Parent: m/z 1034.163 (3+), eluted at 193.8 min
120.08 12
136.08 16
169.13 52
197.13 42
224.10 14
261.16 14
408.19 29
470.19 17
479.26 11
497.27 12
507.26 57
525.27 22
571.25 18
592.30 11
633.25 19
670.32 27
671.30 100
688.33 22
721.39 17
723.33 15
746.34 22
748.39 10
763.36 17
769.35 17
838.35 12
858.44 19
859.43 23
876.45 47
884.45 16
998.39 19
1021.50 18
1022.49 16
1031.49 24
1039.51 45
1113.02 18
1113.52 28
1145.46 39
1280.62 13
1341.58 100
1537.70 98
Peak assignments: y3 +GGK = 261.16 | y6 +TTE = 592.30 | y7 +M = 723.33 | y9 +C(cam)D = 998.39 | y10 +F = 1145.46 | y12 +PV = 1341.58 | y12(2+) = 671.30 | y14 +PV = 1537.70 | y14(2+) = 769.35 | y20(2+) = 1031.49 | y21(2+) +Y = 1113.02 | b7 = 763.36 | b8 +I = 876.45 | b9 +Y = 1039.51 | b12 +PSG = 1280.62 | b5-NH3 = 470.19 | b6-NH3 = 633.25 | b7-NH3 = 746.34 | b8-H2O = 858.44 | b8-NH3 = 859.43 | b9-H2O = 1021.50 | b9-NH3 = 1022.49 | internal-VP-CO = 169.13 | internal-VP = 197.13 | internal-PSGPSV = 525.27 | immonium F = 120.08 | immonium Y = 136.08 | y21(2+) isotope = 1113.52
Top hit: QSDGVYLIYPSGPSVPVPVFC(cam)DMTTEGGK [0.90]
Mods: carbamidomethylation on C21; Calculated mass: 3099.4569 Da; Share of listed intensity explained: 78%; Backbone bonds with an ion: 11 of 28; Protein: Microfibril-associated glycoprotein 4 (MFAP4, P55083); Taxon: Homo sapiens; Precursor neutral mass: 3099.467 Da

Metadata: The sample was sourced from Homo sapiens. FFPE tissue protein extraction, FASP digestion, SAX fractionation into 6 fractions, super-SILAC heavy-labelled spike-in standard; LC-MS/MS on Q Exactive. Recorded for this sample: material: prostate tissue, FFPE radical prostatectomy; extract: whole cell protein extract, FASP digest; method: super-SILAC spike-in, SAX fractionation, Q Exactive. The technique used to fragment the peptides was HCD.